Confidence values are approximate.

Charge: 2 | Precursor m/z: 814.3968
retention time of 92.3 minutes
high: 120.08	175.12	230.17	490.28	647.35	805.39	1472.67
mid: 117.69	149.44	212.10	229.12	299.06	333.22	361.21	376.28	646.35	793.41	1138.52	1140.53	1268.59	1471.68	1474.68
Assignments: 120.08 [imm(F)]; 175.12 [y1]; 230.17 [whole tag]; 333.22 [a1]; 361.21 [b1]; 490.28 [y4]; 805.39 [b5]; 1138.52 [b8]
Assignment: [TMT6plex]-MC[Carbamidomethyl]GLNFADLMAR
Posterior probability: 0.90
Mods: a TMT 6/10/11-plex tag on the N-terminus and carbamidomethylation on C2
Cleavages seen: 4 of 11

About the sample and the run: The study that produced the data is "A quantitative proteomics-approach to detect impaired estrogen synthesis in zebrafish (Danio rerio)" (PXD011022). The sample was obtained from Danio rerio. Experimental condition: material: testis; time: 21 days exposure. Peptides were produced with trypsin as the protease. Spectra were acquired on Q Exactive.